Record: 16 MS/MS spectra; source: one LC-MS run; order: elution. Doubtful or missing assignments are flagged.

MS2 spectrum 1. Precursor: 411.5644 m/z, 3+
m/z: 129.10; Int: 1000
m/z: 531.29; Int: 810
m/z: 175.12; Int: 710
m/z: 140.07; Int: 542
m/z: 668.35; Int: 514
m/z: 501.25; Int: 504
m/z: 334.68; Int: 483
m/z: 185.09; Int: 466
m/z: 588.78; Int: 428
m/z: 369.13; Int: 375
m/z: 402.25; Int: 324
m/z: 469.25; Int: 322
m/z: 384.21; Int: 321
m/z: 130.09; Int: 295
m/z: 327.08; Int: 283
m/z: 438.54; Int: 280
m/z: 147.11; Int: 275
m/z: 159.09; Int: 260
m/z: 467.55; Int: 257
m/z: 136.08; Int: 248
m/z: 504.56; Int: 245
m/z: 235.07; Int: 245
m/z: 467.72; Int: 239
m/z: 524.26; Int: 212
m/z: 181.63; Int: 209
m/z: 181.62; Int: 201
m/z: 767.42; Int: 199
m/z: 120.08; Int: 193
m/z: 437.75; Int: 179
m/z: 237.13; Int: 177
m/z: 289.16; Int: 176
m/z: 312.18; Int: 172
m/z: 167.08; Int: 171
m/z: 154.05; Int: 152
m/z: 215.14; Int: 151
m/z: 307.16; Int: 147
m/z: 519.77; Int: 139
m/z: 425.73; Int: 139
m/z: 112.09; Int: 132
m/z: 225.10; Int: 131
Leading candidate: no reliable match

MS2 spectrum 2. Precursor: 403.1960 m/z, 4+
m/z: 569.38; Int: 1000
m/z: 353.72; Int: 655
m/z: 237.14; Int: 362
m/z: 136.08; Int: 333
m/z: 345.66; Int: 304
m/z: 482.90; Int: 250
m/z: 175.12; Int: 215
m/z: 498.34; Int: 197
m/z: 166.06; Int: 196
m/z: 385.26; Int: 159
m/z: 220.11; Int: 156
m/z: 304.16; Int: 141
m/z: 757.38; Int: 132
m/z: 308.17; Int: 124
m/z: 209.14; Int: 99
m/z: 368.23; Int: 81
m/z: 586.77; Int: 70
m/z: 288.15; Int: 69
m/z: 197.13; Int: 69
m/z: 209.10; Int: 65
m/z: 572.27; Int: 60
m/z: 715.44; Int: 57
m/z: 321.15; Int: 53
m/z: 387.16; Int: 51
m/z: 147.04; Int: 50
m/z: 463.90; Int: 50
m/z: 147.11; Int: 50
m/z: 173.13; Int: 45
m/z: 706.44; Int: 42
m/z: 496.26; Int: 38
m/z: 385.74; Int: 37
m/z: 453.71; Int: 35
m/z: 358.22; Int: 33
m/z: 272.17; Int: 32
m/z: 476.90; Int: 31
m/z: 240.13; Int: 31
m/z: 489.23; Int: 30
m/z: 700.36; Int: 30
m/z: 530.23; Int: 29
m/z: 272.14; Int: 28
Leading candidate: no confident match
Part of the spectrum fits: VHAIPLR (2+), giving 175.12 is y1; 237.14 is b2; 308.17 is b3; 385.26 is y3; 498.34 is y4; 569.38 is y5; 706.44 is y6

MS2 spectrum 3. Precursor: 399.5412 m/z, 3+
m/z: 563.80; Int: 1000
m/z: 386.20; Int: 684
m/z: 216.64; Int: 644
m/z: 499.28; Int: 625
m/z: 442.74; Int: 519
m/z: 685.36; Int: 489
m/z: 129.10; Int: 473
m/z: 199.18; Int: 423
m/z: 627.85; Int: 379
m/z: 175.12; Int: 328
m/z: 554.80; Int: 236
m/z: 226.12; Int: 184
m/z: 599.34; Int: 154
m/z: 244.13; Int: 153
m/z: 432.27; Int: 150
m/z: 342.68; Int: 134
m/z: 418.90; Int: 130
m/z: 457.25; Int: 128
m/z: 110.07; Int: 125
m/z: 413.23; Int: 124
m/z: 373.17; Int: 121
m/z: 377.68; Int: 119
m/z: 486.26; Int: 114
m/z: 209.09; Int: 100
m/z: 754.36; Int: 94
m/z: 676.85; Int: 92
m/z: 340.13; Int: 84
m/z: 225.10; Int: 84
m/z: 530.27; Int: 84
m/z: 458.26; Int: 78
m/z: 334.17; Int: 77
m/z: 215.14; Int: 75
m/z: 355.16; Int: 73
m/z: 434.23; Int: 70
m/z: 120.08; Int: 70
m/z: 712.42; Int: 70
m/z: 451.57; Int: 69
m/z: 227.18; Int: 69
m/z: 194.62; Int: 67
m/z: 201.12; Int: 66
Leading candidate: no peptide assigned

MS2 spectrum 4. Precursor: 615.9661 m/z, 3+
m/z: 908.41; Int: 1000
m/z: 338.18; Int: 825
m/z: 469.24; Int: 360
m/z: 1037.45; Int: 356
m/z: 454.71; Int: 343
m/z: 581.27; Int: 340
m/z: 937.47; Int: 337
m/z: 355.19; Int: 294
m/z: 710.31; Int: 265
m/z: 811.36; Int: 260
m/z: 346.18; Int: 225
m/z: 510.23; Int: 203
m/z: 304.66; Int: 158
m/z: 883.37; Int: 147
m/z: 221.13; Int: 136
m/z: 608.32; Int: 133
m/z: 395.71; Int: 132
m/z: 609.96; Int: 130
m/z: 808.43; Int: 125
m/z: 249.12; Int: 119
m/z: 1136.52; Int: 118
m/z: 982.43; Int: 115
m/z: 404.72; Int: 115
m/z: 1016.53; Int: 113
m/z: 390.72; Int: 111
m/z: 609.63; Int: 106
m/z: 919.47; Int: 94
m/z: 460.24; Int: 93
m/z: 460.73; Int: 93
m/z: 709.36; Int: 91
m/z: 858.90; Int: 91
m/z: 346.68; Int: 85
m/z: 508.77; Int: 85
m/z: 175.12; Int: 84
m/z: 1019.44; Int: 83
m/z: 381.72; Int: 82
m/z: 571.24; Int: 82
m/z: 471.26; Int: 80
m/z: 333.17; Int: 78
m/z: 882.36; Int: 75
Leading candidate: no reliable match
Part of the spectrum fits: KADGVHTVEPTEAGDYR (3+), giving 175.12 is y1; 338.18 is y2; 471.26 is b5; 510.23 is y4; 581.27 is y5; 608.32 is b6; 709.36 is b7; 710.31 is y6; 808.43 is b8; 811.36 is y7; 908.41 is y8; 937.47 is b9; 1037.45 is y9; 1136.52 is y10

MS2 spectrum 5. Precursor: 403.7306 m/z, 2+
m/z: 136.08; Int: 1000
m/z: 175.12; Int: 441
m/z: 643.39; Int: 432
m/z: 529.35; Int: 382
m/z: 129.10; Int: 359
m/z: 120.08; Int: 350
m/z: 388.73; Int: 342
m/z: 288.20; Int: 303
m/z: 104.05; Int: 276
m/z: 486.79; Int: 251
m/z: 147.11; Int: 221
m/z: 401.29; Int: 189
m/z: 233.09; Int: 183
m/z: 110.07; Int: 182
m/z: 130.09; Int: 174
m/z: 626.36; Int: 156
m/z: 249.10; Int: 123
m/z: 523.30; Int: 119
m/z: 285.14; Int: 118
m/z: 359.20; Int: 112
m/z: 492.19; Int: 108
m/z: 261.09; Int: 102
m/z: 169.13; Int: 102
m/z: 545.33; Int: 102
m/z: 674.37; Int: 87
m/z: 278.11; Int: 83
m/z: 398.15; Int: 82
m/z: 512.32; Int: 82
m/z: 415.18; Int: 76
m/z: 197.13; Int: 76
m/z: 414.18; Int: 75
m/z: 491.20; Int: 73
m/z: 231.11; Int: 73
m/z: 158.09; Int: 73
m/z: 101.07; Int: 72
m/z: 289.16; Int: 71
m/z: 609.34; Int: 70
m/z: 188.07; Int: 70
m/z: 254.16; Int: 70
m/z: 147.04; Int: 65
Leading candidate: unidentified

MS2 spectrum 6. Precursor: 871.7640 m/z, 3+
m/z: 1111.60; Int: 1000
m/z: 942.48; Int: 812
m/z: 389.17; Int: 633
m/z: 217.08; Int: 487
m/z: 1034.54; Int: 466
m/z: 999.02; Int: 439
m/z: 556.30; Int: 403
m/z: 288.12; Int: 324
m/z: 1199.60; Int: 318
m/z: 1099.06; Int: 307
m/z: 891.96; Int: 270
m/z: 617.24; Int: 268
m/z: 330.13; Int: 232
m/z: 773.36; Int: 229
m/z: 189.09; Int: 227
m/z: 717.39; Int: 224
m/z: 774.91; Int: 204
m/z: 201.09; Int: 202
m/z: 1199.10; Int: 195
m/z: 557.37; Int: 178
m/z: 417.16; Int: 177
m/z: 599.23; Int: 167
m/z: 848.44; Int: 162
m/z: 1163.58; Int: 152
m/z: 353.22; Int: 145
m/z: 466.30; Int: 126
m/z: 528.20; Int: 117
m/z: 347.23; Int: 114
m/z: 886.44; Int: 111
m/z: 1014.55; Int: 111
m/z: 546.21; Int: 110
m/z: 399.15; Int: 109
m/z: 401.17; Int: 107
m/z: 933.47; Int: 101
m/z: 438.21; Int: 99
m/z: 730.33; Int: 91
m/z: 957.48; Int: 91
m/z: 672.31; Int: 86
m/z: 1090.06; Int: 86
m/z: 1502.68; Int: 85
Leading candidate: no reliable match

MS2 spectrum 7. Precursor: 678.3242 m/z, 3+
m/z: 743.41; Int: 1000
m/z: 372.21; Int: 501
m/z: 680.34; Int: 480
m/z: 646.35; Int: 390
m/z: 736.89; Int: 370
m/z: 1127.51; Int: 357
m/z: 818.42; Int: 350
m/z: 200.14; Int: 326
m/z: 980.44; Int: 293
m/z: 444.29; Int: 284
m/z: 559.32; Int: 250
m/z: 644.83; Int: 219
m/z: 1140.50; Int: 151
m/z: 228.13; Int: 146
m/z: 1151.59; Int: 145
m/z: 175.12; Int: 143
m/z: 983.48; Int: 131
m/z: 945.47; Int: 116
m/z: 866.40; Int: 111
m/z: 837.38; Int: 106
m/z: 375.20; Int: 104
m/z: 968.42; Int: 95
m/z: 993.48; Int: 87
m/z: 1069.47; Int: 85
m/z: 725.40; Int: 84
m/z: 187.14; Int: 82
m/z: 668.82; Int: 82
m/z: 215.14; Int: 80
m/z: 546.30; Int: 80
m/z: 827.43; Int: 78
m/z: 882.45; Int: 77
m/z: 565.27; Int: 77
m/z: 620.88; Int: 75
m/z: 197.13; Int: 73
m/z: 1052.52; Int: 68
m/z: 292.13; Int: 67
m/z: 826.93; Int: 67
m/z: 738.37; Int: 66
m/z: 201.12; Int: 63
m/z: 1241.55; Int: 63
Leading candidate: none found
Part of the spectrum fits: ITATMDDMLSTR (2+), giving 175.12 is y1; 215.14 is b2; 837.38 is y7; 968.42 is y8; 1069.47 is y9; 1140.50 is y10; 1241.55 is y11

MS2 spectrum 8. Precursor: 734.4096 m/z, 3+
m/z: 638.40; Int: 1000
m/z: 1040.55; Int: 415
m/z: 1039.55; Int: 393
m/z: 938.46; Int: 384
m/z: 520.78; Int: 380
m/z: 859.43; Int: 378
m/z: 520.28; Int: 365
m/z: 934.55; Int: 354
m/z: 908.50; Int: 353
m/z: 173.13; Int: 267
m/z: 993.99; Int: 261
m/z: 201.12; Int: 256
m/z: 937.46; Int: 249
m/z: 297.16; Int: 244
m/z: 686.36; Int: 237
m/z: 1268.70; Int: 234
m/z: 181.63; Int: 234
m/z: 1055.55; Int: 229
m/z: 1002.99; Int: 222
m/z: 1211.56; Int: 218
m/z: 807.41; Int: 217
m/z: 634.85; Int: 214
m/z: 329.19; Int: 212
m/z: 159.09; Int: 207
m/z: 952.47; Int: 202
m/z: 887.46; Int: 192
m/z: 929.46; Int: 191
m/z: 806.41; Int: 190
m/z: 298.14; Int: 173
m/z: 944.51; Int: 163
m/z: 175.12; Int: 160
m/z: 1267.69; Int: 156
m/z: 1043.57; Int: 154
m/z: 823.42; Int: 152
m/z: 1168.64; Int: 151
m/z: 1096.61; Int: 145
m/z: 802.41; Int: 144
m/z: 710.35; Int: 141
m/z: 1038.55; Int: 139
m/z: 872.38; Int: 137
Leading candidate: none found

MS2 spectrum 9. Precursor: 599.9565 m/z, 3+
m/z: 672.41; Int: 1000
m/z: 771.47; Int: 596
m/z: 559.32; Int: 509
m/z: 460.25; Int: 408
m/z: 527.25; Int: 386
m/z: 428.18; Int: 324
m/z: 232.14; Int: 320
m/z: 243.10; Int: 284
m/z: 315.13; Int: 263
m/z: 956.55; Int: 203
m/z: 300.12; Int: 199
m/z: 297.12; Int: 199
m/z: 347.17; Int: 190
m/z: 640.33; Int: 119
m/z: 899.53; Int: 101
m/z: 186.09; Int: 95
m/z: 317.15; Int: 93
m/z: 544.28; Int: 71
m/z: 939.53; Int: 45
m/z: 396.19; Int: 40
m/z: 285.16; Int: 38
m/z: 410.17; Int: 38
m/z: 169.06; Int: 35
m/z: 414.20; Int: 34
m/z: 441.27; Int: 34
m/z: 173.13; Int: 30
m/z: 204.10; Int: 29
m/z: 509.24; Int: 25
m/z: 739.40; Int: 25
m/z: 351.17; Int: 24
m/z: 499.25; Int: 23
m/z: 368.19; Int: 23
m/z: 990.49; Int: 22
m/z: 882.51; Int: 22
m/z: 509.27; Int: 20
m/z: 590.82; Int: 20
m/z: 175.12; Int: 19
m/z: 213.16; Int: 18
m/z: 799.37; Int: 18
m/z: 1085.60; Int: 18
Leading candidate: no reliable match

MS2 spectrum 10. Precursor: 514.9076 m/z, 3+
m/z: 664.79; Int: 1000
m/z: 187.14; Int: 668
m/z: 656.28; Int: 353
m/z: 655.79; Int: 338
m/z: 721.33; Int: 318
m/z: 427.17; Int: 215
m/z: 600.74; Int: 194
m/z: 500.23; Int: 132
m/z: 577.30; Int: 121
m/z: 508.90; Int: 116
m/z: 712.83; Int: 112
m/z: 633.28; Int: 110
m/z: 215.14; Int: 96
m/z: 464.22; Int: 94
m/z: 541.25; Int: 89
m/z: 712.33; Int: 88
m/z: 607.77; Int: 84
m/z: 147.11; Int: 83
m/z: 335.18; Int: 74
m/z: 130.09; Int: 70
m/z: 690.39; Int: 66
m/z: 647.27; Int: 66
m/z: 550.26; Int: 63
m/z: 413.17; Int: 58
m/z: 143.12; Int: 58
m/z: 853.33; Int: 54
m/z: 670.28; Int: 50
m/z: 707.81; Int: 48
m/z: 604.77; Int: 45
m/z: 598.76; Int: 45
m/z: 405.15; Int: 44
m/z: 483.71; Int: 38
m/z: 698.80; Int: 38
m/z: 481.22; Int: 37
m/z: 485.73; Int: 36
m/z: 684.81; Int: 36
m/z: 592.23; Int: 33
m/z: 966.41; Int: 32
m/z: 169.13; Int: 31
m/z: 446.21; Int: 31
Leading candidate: unassigned

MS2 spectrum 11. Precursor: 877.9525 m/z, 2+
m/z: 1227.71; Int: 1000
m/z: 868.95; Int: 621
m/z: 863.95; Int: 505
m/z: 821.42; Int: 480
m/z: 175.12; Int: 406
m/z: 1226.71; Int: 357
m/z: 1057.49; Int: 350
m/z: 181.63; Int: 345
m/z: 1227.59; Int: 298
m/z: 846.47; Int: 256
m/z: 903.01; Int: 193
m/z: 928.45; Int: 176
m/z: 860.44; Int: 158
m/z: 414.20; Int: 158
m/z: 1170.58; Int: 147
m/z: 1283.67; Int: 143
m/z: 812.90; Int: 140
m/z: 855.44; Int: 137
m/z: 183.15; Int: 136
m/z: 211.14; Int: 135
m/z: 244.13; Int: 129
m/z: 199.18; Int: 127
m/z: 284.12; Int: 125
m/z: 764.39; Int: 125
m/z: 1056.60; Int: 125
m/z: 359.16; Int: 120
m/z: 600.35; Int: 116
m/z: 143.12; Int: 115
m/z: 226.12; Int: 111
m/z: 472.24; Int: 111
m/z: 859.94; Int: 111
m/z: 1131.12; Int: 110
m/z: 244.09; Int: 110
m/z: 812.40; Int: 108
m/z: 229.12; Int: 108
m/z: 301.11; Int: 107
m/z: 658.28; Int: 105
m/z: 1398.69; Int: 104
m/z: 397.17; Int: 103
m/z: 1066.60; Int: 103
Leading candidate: unidentified

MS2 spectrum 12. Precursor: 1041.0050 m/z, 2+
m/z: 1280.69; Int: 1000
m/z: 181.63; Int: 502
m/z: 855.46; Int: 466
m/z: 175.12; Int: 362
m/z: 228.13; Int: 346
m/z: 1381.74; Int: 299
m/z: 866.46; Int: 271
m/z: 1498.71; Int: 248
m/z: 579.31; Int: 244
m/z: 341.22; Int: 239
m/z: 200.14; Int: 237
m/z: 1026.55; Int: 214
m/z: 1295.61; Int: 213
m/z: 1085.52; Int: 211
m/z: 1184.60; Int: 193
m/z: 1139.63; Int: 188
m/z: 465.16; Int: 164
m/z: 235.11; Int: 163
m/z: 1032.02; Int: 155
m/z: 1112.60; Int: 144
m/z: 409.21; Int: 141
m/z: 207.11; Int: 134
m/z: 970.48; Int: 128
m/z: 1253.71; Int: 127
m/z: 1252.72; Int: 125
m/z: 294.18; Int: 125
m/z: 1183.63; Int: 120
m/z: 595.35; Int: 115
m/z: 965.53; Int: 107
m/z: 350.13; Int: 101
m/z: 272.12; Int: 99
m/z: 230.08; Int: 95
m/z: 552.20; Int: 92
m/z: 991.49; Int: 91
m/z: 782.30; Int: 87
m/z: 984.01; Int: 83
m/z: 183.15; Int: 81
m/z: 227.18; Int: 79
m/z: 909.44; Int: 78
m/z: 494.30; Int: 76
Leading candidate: unknown
Part of the spectrum fits: YADDSFTPAFVSTVGIDFK (2+), giving 235.11 is b2; 294.18 is y2; 350.13 is b3; 409.21 is y3; 465.16 is b4; 552.20 is b5; 579.31 is y5; 866.46 is y8; 965.53 is y9; 1112.60 is y10; 1183.63 is y11; 1280.69 is y12; 1381.74 is y13

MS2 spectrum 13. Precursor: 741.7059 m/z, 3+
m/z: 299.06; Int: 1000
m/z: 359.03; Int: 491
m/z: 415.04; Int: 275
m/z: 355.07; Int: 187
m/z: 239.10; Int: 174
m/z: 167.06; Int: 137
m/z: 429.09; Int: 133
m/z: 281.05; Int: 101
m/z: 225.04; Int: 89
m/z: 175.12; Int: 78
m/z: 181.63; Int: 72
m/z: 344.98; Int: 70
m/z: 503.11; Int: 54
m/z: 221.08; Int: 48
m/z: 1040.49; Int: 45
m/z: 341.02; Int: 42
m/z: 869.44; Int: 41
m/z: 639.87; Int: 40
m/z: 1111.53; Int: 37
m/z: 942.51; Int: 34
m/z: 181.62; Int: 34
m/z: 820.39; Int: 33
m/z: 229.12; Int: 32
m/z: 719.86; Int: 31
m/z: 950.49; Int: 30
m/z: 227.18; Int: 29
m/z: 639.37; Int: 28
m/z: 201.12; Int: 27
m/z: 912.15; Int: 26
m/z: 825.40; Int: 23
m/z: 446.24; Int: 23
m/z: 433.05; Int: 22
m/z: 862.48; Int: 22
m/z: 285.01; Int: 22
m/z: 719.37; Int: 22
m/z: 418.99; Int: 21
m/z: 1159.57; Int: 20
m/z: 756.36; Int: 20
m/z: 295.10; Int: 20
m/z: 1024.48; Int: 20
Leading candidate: unknown

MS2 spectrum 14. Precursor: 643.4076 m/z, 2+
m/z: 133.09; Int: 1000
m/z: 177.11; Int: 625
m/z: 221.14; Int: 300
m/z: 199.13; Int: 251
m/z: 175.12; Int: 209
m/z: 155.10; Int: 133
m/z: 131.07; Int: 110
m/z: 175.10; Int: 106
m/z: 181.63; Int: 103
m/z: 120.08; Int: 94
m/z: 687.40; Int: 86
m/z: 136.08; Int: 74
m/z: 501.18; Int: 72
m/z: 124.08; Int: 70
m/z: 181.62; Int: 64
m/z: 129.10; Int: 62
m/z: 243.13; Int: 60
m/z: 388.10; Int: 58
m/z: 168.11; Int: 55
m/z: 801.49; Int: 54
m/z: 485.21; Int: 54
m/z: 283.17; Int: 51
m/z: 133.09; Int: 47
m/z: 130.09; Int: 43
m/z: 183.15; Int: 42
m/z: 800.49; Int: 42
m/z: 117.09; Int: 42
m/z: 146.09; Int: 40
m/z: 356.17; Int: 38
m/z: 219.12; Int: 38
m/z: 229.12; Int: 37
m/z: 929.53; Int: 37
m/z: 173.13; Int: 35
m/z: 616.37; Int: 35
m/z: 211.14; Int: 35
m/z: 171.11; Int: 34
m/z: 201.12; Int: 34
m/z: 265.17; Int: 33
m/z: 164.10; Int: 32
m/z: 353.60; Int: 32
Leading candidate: none found

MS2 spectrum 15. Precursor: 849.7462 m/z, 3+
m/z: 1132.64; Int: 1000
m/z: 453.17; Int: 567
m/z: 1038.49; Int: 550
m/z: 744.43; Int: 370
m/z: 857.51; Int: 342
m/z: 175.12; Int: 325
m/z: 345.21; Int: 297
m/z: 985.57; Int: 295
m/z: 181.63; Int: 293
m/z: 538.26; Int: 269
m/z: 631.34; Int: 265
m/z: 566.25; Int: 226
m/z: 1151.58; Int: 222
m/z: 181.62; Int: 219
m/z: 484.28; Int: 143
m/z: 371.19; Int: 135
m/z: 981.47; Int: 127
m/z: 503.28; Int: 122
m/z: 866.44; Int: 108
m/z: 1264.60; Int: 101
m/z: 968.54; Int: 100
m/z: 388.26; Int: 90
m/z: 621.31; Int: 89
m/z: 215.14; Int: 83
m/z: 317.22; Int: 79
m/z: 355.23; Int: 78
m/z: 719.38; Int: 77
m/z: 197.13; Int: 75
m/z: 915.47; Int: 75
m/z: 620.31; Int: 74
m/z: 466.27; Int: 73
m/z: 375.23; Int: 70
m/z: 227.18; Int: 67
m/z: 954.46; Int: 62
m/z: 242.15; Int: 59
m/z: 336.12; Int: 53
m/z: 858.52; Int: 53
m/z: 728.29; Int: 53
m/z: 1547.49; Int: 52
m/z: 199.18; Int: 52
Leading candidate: no confident match

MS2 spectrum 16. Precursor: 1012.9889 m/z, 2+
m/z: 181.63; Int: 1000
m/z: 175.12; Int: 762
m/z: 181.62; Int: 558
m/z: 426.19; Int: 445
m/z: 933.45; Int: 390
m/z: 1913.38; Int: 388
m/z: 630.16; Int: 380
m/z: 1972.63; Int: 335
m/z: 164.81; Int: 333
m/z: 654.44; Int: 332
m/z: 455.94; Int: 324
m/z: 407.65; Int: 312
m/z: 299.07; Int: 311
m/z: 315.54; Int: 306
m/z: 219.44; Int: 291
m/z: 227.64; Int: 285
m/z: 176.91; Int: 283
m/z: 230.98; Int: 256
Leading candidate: unassigned

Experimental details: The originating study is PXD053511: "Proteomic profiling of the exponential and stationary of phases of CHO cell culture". The analysed material came from Cricetulus griseus. The sample: strain: CHO-K1GS (non-antibody producing); material: cell pellet; medium: CD FortiCHO with 4 mM L-glutamine; treatment: cycloheximide before harvest; dose: 100 µg/ml for 5 min; time: 96 h (exponential phase). Digestion was done with trypsin. Instrument: Orbitrap Eclipse (fragmentation by HCD).